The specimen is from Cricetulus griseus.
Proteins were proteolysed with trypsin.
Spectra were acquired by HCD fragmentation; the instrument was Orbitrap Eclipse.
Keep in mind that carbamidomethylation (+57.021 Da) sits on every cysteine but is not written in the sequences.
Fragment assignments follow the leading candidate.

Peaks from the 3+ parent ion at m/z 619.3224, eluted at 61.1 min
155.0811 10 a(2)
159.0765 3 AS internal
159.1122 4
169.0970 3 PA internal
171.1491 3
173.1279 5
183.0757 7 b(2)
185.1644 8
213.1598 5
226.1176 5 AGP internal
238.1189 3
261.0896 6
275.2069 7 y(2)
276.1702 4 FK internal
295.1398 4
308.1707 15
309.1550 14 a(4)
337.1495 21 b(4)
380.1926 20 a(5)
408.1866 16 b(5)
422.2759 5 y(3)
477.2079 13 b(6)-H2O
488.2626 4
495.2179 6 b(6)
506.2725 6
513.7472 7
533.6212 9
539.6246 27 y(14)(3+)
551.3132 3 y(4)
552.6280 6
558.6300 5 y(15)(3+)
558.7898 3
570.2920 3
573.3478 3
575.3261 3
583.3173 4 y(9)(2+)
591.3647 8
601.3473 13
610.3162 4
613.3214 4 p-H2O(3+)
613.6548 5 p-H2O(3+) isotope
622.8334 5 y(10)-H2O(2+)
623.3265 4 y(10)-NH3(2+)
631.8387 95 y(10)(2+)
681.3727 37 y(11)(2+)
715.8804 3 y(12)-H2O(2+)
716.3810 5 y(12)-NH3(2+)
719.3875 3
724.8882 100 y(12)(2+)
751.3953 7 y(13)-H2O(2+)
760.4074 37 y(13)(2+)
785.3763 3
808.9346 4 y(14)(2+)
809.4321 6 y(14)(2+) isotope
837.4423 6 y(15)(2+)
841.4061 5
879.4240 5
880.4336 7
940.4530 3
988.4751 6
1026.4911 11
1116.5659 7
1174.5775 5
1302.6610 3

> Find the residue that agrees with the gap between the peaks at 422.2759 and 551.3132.
The peaks are 129.0373 apart, matching glutamate (E) with residue mass 129.0426.

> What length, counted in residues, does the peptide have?
Its length is 17 residues.

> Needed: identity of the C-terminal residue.
K = lysine.

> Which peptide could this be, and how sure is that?
#1 (pyro)-QAGPASVPLRSEEEFKK (prob. 99%)